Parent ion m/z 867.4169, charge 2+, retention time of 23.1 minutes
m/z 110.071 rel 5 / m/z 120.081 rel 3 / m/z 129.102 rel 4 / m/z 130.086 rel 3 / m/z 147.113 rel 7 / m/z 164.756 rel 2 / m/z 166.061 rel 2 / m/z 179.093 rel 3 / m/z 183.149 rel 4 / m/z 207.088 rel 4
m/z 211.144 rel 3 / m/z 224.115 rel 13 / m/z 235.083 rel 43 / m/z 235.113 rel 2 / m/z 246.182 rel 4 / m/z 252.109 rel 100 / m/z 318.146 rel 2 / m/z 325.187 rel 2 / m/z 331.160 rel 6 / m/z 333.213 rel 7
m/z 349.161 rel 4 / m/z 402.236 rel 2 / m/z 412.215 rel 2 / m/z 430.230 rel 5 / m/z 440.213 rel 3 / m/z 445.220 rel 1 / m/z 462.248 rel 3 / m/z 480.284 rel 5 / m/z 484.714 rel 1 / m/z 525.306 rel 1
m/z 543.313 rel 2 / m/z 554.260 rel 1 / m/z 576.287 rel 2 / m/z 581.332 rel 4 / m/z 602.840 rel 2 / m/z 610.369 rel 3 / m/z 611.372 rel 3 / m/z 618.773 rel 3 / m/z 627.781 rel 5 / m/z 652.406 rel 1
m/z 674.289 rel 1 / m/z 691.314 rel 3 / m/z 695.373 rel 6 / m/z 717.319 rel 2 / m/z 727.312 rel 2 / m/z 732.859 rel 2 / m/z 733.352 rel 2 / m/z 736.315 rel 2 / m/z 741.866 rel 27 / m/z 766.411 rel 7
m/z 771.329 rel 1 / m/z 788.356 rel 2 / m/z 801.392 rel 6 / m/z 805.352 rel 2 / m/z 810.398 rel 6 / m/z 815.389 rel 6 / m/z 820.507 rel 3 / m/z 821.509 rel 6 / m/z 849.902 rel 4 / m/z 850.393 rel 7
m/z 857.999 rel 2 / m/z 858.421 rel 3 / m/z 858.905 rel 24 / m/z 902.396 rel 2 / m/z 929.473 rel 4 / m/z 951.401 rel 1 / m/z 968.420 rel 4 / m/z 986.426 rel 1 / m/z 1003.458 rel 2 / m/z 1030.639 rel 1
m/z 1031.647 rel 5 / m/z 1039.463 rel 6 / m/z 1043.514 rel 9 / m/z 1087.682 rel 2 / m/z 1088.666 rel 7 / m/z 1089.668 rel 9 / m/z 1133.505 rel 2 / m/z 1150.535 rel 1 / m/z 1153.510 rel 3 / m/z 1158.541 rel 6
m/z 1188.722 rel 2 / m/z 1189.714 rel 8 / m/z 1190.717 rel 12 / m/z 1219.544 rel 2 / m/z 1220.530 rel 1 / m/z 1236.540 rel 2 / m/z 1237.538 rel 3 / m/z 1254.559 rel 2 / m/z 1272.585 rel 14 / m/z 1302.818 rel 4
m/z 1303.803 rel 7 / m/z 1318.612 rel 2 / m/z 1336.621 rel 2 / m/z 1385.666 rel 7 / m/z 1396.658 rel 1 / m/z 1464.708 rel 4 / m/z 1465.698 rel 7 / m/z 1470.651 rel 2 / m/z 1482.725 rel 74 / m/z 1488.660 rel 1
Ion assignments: 110.07 (imm. H), 120.08 (imm. F), 129.10 (y(1)-H2O), 130.09 (y(1)-NH3), 147.11 (y(1)), 183.15 (int(PL-CO)), 211.14 (int(PL)), 224.12 (a(2)), 235.08 (b(2)-NH3), 246.18 (y(2)), 252.11 (b(2)), 325.19 (int(PLN)), 333.21 (y(3)), 349.16 (b(3)), 440.21 (int(PLND)), 445.22 (b(4)-NH3), 462.25 (b(4)), 480.28 (y(4)), 484.71 (b(8) 2+), 554.26 (int(PLNDN)), 576.29 (b(5)), 581.33 (y(5)), 618.77 (b(11)-H2O 2+), 627.78 (b(11) 2+), 674.29 (b(6)-NH3), 691.31 (b(6)), 695.37 (y(6)), 717.32 (int(PLNDNY)), 732.86 (y(13)-H2O 2+), 733.35 (y(13)-NH3 2+), 736.32 (b(13)-NH3 2+), 741.87 (y(13) 2+), 766.41 (y(7)), 801.39 (y(14)-H2O 2+), 805.35 (b(7)), 810.40 (y(14) 2+), 858.42 (p-H2O 2+), 858.91 (p-NH3 2+), 929.47 (y(8)), 951.40 (b(8)-NH3), 968.42 (b(8)), 1039.46 (b(9)), 1043.51 (y(9)), 1153.51 (b(10)), 1158.54 (y(10)), 1236.54 (b(11)-H2O), 1237.54 (b(11)-NH3), 1254.56 (b(11)), 1272.59 (y(11)), 1385.67 (y(12)), 1464.71 (y(13)-H2O), 1465.70 (y(13)-NH3), 1470.65 (b(13)-H2O), 1482.73 (y(13)), 1488.66 (b(13))
Interpretation: NHPLNDNYANTFSVK 99%
Mass error: +1.4 ppm; Backbone bonds with an ion: 14 of 14; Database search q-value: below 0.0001; Species: Cellulophaga lytica; Precursor neutral mass: 1732.819 Da; Order not fixed by the main ion series: none
Likely interfering peptide: TTGAVITGPIPLPTHKK (2+), giving 331.16 (b(4)), 430.23 (b(5)), 543.31 (b(6)), 610.37 (y(5)), 820.51 (y(7)), 1030.64 (y(9))

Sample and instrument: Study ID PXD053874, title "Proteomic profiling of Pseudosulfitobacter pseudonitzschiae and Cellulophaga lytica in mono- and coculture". Species listed for the study: Cellulophaga lytica and Pseudosulfitobacter pseudonitzschiae. Digest: trypsin. Mass spectrometer: Orbitrap Exploris 480. Fragmentation method: HCD.